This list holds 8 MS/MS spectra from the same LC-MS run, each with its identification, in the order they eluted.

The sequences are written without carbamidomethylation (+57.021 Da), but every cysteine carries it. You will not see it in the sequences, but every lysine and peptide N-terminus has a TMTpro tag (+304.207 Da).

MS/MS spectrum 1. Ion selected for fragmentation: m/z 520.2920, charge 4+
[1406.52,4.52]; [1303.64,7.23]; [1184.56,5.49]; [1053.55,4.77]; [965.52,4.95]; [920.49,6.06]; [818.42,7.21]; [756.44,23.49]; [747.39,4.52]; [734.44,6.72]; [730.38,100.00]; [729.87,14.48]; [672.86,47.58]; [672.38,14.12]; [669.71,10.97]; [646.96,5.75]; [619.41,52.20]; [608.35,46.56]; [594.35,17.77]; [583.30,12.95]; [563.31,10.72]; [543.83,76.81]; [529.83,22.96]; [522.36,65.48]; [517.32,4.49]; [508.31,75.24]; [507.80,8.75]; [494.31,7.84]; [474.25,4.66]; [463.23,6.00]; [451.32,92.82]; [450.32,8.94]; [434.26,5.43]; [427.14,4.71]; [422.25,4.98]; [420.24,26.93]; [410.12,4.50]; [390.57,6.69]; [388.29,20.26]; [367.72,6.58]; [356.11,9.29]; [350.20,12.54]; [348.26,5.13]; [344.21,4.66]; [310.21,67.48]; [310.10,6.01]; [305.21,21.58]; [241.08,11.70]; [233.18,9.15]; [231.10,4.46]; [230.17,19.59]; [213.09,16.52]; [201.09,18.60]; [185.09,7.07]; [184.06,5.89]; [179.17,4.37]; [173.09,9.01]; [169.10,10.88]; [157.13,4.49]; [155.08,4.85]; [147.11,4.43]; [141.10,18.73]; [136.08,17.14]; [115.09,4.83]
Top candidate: DYKAEEDPAK
Posterior probability: 99%
Not ruled out: none close
Share of listed intensity explained: 69%
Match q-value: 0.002
Precursor neutral mass: 2077.139 Da
Peaks accounted for:
[1406.52,4.52] = none; [1303.64,7.23] = none; [1184.56,5.49] = none; [1053.55,4.77] = none; [965.52,4.95] = none; [920.49,6.06] = none; [818.42,7.21] = none; [756.44,23.49] = none; [747.39,4.52] = none; [734.44,6.72] = y4; [730.38,100.00] = b7^2; [729.87,14.48] = none; [672.86,47.58] = b6^2; [672.38,14.12] = none; [669.71,10.97] = none; [646.96,5.75] = none; [619.41,52.20] = y3; [608.35,46.56] = b5^2; [594.35,17.77] = none; [583.30,12.95] = b2; [563.31,10.72] = none; [543.83,76.81] = b4^2; [529.83,22.96] = none; [522.36,65.48] = y2; [517.32,4.49] = none; [508.31,75.24] = b3^2; [507.80,8.75] = none; [494.31,7.84] = none; [474.25,4.66] = none; [463.23,6.00] = none; [451.32,92.82] = y1; [450.32,8.94] = none; [434.26,5.43] = none; [427.14,4.71] = none; [422.25,4.98] = none; [420.24,26.93] = b1; [410.12,4.50] = none; [390.57,6.69] = none; [388.29,20.26] = none; [367.72,6.58] = y4^2; [356.11,9.29] = none; [350.20,12.54] = none; [348.26,5.13] = none; [344.21,4.66] = none; [310.21,67.48] = y3^2; [310.10,6.01] = none; [305.21,21.58] = intact tag; [241.08,11.70] = none; [233.18,9.15] = none; [231.10,4.46] = none; [230.17,19.59] = none; [213.09,16.52] = internal DP; [201.09,18.60] = internal AE; [185.09,7.07] = internal DP-CO; [184.06,5.89] = none; [179.17,4.37] = none; [173.09,9.01] = internal AE-CO; [169.10,10.88] = internal PA; [157.13,4.49] = none; [155.08,4.85] = none; [147.11,4.43] = none; [141.10,18.73] = internal PA-CO; [136.08,17.14] = Imm-Y; [115.09,4.83] = none

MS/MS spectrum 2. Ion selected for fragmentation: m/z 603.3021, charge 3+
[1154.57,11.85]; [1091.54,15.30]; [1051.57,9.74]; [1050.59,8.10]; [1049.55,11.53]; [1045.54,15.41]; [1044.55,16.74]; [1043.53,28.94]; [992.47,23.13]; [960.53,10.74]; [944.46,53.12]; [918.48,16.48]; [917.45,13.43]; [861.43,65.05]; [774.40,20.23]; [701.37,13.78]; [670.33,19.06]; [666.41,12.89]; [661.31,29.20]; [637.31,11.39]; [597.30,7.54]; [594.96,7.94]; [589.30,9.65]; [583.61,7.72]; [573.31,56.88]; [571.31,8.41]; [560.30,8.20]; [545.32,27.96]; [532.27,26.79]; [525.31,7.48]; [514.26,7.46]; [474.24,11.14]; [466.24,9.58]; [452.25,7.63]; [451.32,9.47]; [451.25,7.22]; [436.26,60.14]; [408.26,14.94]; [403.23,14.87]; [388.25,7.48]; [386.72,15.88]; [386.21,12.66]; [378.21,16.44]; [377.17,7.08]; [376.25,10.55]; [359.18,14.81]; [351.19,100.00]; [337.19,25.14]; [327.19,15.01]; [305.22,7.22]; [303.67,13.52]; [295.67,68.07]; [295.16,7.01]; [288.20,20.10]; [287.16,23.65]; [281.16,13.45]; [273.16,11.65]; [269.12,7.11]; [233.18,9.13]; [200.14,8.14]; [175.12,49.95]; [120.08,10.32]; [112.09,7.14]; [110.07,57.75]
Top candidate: MHQVM[Oxidation]SIEEVER
Posterior probability: 95%
Not ruled out: M[Oxidation]HQVMSIEEVER 5%
The fragments leave the site open.
Share of listed intensity explained: 54%
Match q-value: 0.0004
Precursor neutral mass: 1806.884 Da
Peaks accounted for, assuming the first:
[1154.57,11.85] = none; [1091.54,15.30] = none; [1051.57,9.74] = none; [1050.59,8.10] = none; [1049.55,11.53] = none; [1045.54,15.41] = none; [1044.55,16.74] = none; [1043.53,28.94] = y9-CH4SO; [992.47,23.13] = none; [960.53,10.74] = none; [944.46,53.12] = y8-CH4SO; [918.48,16.48] = none; [917.45,13.43] = none; [861.43,65.05] = y7; [774.40,20.23] = y6; [701.37,13.78] = b3; [670.33,19.06] = none; [666.41,12.89] = none; [661.31,29.20] = y5; [637.31,11.39] = none; [597.30,7.54] = precursor-H2O^3; [594.96,7.94] = none; [589.30,9.65] = none; [583.61,7.72] = none; [573.31,56.88] = b2; [571.31,8.41] = none; [560.30,8.20] = none; [545.32,27.96] = a2; [532.27,26.79] = y4; [525.31,7.48] = none; [514.26,7.46] = y4-H2O; [474.24,11.14] = b5^2; [466.24,9.58] = none; [452.25,7.63] = none; [451.32,9.47] = none; [451.25,7.22] = none; [436.26,60.14] = b1; [408.26,14.94] = a1; [403.23,14.87] = y3; [388.25,7.48] = none; [386.72,15.88] = none; [386.21,12.66] = none; [378.21,16.44] = none; [377.17,7.08] = none; [376.25,10.55] = none; [359.18,14.81] = none; [351.19,100.00] = b3^2; [337.19,25.14] = none; [327.19,15.01] = none; [305.22,7.22] = none; [303.67,13.52] = none; [295.67,68.07] = none; [295.16,7.01] = none; [288.20,20.10] = none; [287.16,23.65] = b2^2; [281.16,13.45] = none; [273.16,11.65] = none; [269.12,7.11] = none; [233.18,9.13] = none; [200.14,8.14] = none; [175.12,49.95] = y1; [120.08,10.32] = none; [112.09,7.14] = Imm-R-NH3; [110.07,57.75] = Imm-H

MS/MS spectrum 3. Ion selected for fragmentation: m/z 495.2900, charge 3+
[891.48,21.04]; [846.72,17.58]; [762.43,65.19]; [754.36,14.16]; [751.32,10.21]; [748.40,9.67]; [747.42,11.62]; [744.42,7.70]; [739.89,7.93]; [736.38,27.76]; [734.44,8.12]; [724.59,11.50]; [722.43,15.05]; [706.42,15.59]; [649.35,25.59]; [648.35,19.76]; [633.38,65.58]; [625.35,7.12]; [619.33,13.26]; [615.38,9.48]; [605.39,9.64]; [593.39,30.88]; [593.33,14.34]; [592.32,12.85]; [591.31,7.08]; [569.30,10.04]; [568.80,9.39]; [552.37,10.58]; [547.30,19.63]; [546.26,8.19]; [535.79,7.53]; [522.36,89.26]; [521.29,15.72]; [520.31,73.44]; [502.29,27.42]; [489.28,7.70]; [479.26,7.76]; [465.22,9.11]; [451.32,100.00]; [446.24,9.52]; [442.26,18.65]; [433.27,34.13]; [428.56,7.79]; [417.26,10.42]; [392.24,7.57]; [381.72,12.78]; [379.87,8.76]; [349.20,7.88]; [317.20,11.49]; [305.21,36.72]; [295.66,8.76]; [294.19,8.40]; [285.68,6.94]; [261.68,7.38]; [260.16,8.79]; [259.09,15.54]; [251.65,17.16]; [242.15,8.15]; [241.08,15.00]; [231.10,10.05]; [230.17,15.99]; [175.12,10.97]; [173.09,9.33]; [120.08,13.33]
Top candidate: QSLEEAAK
Posterior probability: 99%
Not ruled out: none close
Share of listed intensity explained: 55%
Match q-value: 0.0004
Precursor neutral mass: 1482.848 Da
Peaks accounted for:
[891.48,21.04] = b5; [846.72,17.58] = none; [762.43,65.19] = b4; [754.36,14.16] = none; [751.32,10.21] = none; [748.40,9.67] = none; [747.42,11.62] = none; [744.42,7.70] = b4-H2O; [739.89,7.93] = none; [736.38,27.76] = none; [734.44,8.12] = none; [724.59,11.50] = none; [722.43,15.05] = y4; [706.42,15.59] = none; [649.35,25.59] = none; [648.35,19.76] = none; [633.38,65.58] = b3; [625.35,7.12] = none; [619.33,13.26] = none; [615.38,9.48] = b3-H2O; [605.39,9.64] = a3; [593.39,30.88] = y3; [593.33,14.34] = none; [592.32,12.85] = none; [591.31,7.08] = none; [569.30,10.04] = none; [568.80,9.39] = none; [552.37,10.58] = none; [547.30,19.63] = none; [546.26,8.19] = none; [535.79,7.53] = none; [522.36,89.26] = y2; [521.29,15.72] = none; [520.31,73.44] = b2; [502.29,27.42] = b2-H2O; [489.28,7.70] = precursor-H2O^3; [479.26,7.76] = none; [465.22,9.11] = none; [451.32,100.00] = y1; [446.24,9.52] = none; [442.26,18.65] = none; [433.27,34.13] = b1; [428.56,7.79] = none; [417.26,10.42] = none; [392.24,7.57] = none; [381.72,12.78] = none; [379.87,8.76] = none; [349.20,7.88] = none; [317.20,11.49] = none; [305.21,36.72] = intact tag; [295.66,8.76] = none; [294.19,8.40] = none; [285.68,6.94] = none; [261.68,7.38] = y2^2; [260.16,8.79] = none; [259.09,15.54] = internal EE; [251.65,17.16] = none; [242.15,8.15] = none; [241.08,15.00] = internal EE-H2O; [231.10,10.05] = internal EE-CO; [230.17,15.99] = none; [175.12,10.97] = none; [173.09,9.33] = none; [120.08,13.33] = none

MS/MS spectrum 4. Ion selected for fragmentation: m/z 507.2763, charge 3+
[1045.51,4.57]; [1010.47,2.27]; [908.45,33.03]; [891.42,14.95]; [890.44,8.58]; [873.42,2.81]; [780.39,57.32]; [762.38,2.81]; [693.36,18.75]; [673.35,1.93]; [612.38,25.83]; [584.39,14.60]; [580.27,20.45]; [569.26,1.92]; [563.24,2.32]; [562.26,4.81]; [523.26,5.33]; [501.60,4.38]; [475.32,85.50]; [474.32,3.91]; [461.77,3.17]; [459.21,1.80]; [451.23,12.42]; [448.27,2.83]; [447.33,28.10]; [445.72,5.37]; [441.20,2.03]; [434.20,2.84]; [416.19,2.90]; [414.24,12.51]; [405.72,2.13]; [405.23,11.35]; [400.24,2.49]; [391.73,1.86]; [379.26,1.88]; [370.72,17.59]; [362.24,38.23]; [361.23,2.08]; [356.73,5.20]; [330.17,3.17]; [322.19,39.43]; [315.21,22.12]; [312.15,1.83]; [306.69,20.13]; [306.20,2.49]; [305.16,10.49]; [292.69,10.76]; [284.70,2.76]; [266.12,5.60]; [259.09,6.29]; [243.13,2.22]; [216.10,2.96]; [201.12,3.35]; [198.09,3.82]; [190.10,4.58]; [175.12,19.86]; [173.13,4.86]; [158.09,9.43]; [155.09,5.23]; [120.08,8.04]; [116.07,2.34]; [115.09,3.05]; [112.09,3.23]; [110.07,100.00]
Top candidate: GLHQSIEEFR
Posterior probability: 99%
Not ruled out: none close
Share of listed intensity explained: 89%
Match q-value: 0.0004
Precursor neutral mass: 1518.807 Da
Peaks accounted for:
[1045.51,4.57] = y8; [1010.47,2.27] = none; [908.45,33.03] = y7; [891.42,14.95] = y7-NH3; [890.44,8.58] = y7-H2O; [873.42,2.81] = none; [780.39,57.32] = y6; [762.38,2.81] = y6-H2O; [693.36,18.75] = y5; [673.35,1.93] = b9^2; [612.38,25.83] = b3; [584.39,14.60] = a3; [580.27,20.45] = y4; [569.26,1.92] = none; [563.24,2.32] = y4-NH3; [562.26,4.81] = y4-H2O; [523.26,5.33] = y8^2; [501.60,4.38] = precursor-NH3^3; [475.32,85.50] = b2; [474.32,3.91] = none; [461.77,3.17] = b6-H2O^2; [459.21,1.80] = internal SIEE; [451.23,12.42] = y3; [448.27,2.83] = none; [447.33,28.10] = a2; [445.72,5.37] = y7-H2O^2; [441.20,2.03] = none; [434.20,2.84] = y3-NH3; [416.19,2.90] = none; [414.24,12.51] = b5^2; [405.72,2.13] = b5-NH3^2; [405.23,11.35] = b5-H2O^2; [400.24,2.49] = none; [391.73,1.86] = none; [379.26,1.88] = none; [370.72,17.59] = b4^2; [362.24,38.23] = b1; [361.23,2.08] = none; [356.73,5.20] = none; [330.17,3.17] = internal SIE; [322.19,39.43] = y2; [315.21,22.12] = none; [312.15,1.83] = internal SIE-H2O; [306.69,20.13] = b3^2; [306.20,2.49] = none; [305.16,10.49] = y2-NH3; [292.69,10.76] = none; [284.70,2.76] = none; [266.12,5.60] = internal HQ; [259.09,6.29] = internal EE; [243.13,2.22] = internal IE; [216.10,2.96] = internal QS; [201.12,3.35] = internal SI; [198.09,3.82] = internal QS-H2O; [190.10,4.58] = none; [175.12,19.86] = y1; [173.13,4.86] = internal SI-CO; [158.09,9.43] = y1-NH3; [155.09,5.23] = none; [120.08,8.04] = Imm-F; [116.07,2.34] = none; [115.09,3.05] = none; [112.09,3.23] = Imm-R-NH3; [110.07,100.00] = Imm-H

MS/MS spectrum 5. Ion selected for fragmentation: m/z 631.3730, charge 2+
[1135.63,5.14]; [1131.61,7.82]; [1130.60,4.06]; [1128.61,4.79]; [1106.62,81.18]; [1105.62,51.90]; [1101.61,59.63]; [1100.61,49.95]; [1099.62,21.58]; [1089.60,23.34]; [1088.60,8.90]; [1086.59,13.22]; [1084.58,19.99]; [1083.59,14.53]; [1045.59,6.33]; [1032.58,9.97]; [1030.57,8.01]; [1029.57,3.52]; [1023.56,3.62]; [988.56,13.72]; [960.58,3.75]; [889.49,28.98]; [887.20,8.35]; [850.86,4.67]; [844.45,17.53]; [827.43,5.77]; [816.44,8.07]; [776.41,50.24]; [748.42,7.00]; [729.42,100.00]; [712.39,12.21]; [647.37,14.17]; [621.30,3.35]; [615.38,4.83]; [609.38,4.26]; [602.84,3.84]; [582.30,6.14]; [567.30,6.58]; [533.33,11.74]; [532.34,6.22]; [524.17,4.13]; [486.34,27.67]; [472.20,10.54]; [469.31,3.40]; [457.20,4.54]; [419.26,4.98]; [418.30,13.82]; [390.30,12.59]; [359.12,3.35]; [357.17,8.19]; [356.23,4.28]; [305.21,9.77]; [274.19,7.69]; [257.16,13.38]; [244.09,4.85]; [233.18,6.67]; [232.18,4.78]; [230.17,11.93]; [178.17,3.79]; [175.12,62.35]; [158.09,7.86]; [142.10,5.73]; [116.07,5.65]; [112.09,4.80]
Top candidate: IDNELVVR
Posterior probability: 99%
Not ruled out: none close
Share of listed intensity explained: 48%
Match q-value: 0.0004
Precursor neutral mass: 1260.731 Da
Peaks accounted for:
[1135.63,5.14] = none; [1131.61,7.82] = none; [1130.60,4.06] = none; [1128.61,4.79] = none; [1106.62,81.18] = none; [1105.62,51.90] = none; [1101.61,59.63] = none; [1100.61,49.95] = none; [1099.62,21.58] = none; [1089.60,23.34] = none; [1088.60,8.90] = none; [1086.59,13.22] = none; [1084.58,19.99] = none; [1083.59,14.53] = none; [1045.59,6.33] = none; [1032.58,9.97] = none; [1030.57,8.01] = none; [1029.57,3.52] = none; [1023.56,3.62] = none; [988.56,13.72] = b6; [960.58,3.75] = none; [889.49,28.98] = b5; [887.20,8.35] = none; [850.86,4.67] = none; [844.45,17.53] = y7; [827.43,5.77] = y7-NH3; [816.44,8.07] = none; [776.41,50.24] = b4; [748.42,7.00] = a4; [729.42,100.00] = y6; [712.39,12.21] = y6-NH3; [647.37,14.17] = b3; [621.30,3.35] = none; [615.38,4.83] = y5; [609.38,4.26] = none; [602.84,3.84] = none; [582.30,6.14] = none; [567.30,6.58] = none; [533.33,11.74] = b2; [532.34,6.22] = none; [524.17,4.13] = none; [486.34,27.67] = y4; [472.20,10.54] = internal DNEL; [469.31,3.40] = y4-NH3; [457.20,4.54] = none; [419.26,4.98] = none; [418.30,13.82] = b1; [390.30,12.59] = a1; [359.12,3.35] = internal DNE; [357.17,8.19] = internal NEL; [356.23,4.28] = y3-NH3; [305.21,9.77] = intact tag; [274.19,7.69] = y2; [257.16,13.38] = y2-NH3; [244.09,4.85] = internal NE; [233.18,6.67] = none; [232.18,4.78] = none; [230.17,11.93] = none; [178.17,3.79] = none; [175.12,62.35] = y1; [158.09,7.86] = y1-NH3; [142.10,5.73] = none; [116.07,5.65] = none; [112.09,4.80] = Imm-R-NH3

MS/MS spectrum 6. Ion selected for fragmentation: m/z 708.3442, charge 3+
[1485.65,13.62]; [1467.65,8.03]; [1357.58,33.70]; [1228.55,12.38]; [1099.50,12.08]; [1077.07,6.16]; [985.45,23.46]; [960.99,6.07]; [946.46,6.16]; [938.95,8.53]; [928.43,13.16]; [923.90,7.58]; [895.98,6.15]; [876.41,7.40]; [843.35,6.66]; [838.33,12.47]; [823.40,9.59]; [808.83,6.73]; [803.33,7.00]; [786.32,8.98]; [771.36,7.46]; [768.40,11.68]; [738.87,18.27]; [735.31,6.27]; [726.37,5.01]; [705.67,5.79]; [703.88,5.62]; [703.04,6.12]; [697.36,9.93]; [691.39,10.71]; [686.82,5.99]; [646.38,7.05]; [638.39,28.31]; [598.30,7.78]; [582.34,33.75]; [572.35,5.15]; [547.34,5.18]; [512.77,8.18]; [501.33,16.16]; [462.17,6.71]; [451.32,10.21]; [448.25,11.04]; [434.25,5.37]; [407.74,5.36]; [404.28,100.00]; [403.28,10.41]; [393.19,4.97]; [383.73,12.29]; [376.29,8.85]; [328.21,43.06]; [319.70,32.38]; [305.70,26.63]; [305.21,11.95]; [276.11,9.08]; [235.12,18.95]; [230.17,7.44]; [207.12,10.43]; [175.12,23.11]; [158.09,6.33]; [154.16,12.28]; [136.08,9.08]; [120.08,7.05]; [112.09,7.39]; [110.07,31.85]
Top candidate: VPHQEENGCADFFIR
Posterior probability: 99%
Not ruled out: none close
Share of listed intensity explained: 62%
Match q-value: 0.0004
Precursor neutral mass: 2122.011 Da
Peaks accounted for:
[1485.65,13.62] = y12; [1467.65,8.03] = y12-H2O; [1357.58,33.70] = y11; [1228.55,12.38] = y10; [1099.50,12.08] = y9; [1077.07,6.16] = none; [985.45,23.46] = y8; [960.99,6.07] = none; [946.46,6.16] = none; [938.95,8.53] = none; [928.43,13.16] = y7; [923.90,7.58] = none; [895.98,6.15] = none; [876.41,7.40] = none; [843.35,6.66] = none; [838.33,12.47] = none; [823.40,9.59] = none; [808.83,6.73] = none; [803.33,7.00] = y13-NH3^2; [786.32,8.98] = none; [771.36,7.46] = b11^2; [768.40,11.68] = y6; [738.87,18.27] = none; [735.31,6.27] = none; [726.37,5.01] = none; [705.67,5.79] = none; [703.88,5.62] = none; [703.04,6.12] = none; [697.36,9.93] = y5; [691.39,10.71] = none; [686.82,5.99] = none; [646.38,7.05] = none; [638.39,28.31] = b3; [598.30,7.78] = b8^2; [582.34,33.75] = y4; [572.35,5.15] = none; [547.34,5.18] = none; [512.77,8.18] = b6^2; [501.33,16.16] = b2; [462.17,6.71] = none; [451.32,10.21] = none; [448.25,11.04] = b5^2; [434.25,5.37] = none; [407.74,5.36] = none; [404.28,100.00] = b1; [403.28,10.41] = none; [393.19,4.97] = none; [383.73,12.29] = b4^2; [376.29,8.85] = a1; [328.21,43.06] = none; [319.70,32.38] = b3^2; [305.70,26.63] = none; [305.21,11.95] = intact tag; [276.11,9.08] = none; [235.12,18.95] = internal PH; [230.17,7.44] = none; [207.12,10.43] = internal PH-CO; [175.12,23.11] = y1; [158.09,6.33] = y1-NH3; [154.16,12.28] = none; [136.08,9.08] = none; [120.08,7.05] = Imm-F; [112.09,7.39] = Imm-R-NH3; [110.07,31.85] = Imm-H

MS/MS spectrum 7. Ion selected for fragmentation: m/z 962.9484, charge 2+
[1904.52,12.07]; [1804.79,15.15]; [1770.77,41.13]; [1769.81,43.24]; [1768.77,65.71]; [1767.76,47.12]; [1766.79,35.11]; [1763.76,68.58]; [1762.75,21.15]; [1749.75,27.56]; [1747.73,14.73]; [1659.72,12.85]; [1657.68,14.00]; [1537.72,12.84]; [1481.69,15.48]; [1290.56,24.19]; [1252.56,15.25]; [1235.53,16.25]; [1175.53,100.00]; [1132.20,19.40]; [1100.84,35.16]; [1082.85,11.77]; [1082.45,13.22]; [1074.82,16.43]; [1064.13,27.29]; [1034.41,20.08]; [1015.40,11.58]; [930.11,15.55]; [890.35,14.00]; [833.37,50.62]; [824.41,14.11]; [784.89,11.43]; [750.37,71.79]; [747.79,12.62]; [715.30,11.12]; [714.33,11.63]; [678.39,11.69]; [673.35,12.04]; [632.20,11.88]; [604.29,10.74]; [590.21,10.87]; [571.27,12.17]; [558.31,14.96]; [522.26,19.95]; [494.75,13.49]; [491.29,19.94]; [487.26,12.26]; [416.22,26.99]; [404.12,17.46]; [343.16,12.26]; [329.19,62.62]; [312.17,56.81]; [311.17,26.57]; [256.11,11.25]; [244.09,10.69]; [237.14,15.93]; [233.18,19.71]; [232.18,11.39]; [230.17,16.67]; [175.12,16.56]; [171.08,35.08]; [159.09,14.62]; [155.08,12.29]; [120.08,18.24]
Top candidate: GCIDVNECWASPGR
Posterior probability: 99%
Not ruled out: none close
Share of listed intensity explained: 35%
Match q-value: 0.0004
Precursor neutral mass: 1923.882 Da
Peaks accounted for:
[1904.52,12.07] = none; [1804.79,15.15] = none; [1770.77,41.13] = none; [1769.81,43.24] = none; [1768.77,65.71] = none; [1767.76,47.12] = none; [1766.79,35.11] = none; [1763.76,68.58] = none; [1762.75,21.15] = none; [1749.75,27.56] = none; [1747.73,14.73] = none; [1659.72,12.85] = none; [1657.68,14.00] = none; [1537.72,12.84] = none; [1481.69,15.48] = none; [1290.56,24.19] = y11; [1252.56,15.25] = b8; [1235.53,16.25] = b8-NH3; [1175.53,100.00] = y10; [1132.20,19.40] = none; [1100.84,35.16] = none; [1082.85,11.77] = none; [1082.45,13.22] = none; [1074.82,16.43] = none; [1064.13,27.29] = none; [1034.41,20.08] = none; [1015.40,11.58] = none; [930.11,15.55] = none; [890.35,14.00] = none; [833.37,50.62] = y7; [824.41,14.11] = none; [784.89,11.43] = none; [750.37,71.79] = b4; [747.79,12.62] = none; [715.30,11.12] = none; [714.33,11.63] = none; [678.39,11.69] = none; [673.35,12.04] = y6; [632.20,11.88] = none; [604.29,10.74] = none; [590.21,10.87] = none; [571.27,12.17] = none; [558.31,14.96] = none; [522.26,19.95] = b2; [494.75,13.49] = none; [491.29,19.94] = none; [487.26,12.26] = y5; [416.22,26.99] = y4; [404.12,17.46] = internal NEC; [343.16,12.26] = internal VNE; [329.19,62.62] = y3; [312.17,56.81] = y3-NH3; [311.17,26.57] = none; [256.11,11.25] = none; [244.09,10.69] = none; [237.14,15.93] = none; [233.18,19.71] = none; [232.18,11.39] = none; [230.17,16.67] = none; [175.12,16.56] = y1; [171.08,35.08] = none; [159.09,14.62] = Imm-W; [155.08,12.29] = none; [120.08,18.24] = none

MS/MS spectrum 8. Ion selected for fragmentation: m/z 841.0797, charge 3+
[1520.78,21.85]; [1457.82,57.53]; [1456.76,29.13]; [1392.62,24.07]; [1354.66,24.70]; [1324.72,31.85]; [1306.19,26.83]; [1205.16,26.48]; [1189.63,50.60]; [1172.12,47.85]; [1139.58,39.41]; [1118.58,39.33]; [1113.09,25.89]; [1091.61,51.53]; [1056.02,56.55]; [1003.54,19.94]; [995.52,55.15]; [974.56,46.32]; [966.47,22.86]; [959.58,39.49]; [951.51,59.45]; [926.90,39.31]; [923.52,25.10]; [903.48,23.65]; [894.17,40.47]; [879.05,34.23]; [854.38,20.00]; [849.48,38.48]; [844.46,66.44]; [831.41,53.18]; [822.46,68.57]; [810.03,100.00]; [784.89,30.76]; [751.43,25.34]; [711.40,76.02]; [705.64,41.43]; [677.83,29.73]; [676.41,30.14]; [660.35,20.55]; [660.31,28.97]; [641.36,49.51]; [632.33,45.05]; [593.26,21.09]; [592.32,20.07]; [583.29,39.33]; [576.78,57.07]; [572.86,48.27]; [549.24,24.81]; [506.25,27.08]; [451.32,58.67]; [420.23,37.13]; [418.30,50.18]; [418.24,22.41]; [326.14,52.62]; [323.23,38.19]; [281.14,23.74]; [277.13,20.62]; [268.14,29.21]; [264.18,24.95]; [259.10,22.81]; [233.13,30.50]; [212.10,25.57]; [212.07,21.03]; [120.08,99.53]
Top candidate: IAFDAESEPNNSSGSMEK
Posterior probability: 90%
Not ruled out: none close
Share of listed intensity explained: 24%
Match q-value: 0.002
Precursor neutral mass: 2520.217 Da
Peaks accounted for:
[1520.78,21.85] = none; [1457.82,57.53] = none; [1456.76,29.13] = none; [1392.62,24.07] = none; [1354.66,24.70] = y10; [1324.72,31.85] = none; [1306.19,26.83] = none; [1205.16,26.48] = none; [1189.63,50.60] = none; [1172.12,47.85] = none; [1139.58,39.41] = none; [1118.58,39.33] = none; [1113.09,25.89] = none; [1091.61,51.53] = none; [1056.02,56.55] = none; [1003.54,19.94] = none; [995.52,55.15] = none; [974.56,46.32] = none; [966.47,22.86] = none; [959.58,39.49] = none; [951.51,59.45] = b6; [926.90,39.31] = none; [923.52,25.10] = a6; [903.48,23.65] = none; [894.17,40.47] = none; [879.05,34.23] = none; [854.38,20.00] = none; [849.48,38.48] = none; [844.46,66.44] = none; [831.41,53.18] = none; [822.46,68.57] = b5; [810.03,100.00] = none; [784.89,30.76] = none; [751.43,25.34] = b4; [711.40,76.02] = y3; [705.64,41.43] = none; [677.83,29.73] = y10^2; [676.41,30.14] = none; [660.35,20.55] = none; [660.31,28.97] = none; [641.36,49.51] = none; [632.33,45.05] = none; [593.26,21.09] = none; [592.32,20.07] = none; [583.29,39.33] = none; [576.78,57.07] = none; [572.86,48.27] = none; [549.24,24.81] = none; [506.25,27.08] = y7-H2O^2; [451.32,58.67] = y1; [420.23,37.13] = none; [418.30,50.18] = b1; [418.24,22.41] = none; [326.14,52.62] = internal PNN; [323.23,38.19] = none; [281.14,23.74] = none; [277.13,20.62] = none; [268.14,29.21] = none; [264.18,24.95] = none; [259.10,22.81] = none; [233.13,30.50] = none; [212.10,25.57] = none; [212.07,21.03] = none; [120.08,99.53] = Imm-F

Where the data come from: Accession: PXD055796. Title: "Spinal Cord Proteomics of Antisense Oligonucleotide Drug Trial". The material is from Homo sapiens. Conditions of this sample: run type: fraction series; material: spinal cord tissue; extract: high-pH reversed-phase peptide fraction; fraction: 62. Proteins were cut into peptides with trypsin. Instrument used: Orbitrap Astral. Fragmentation used: HCD.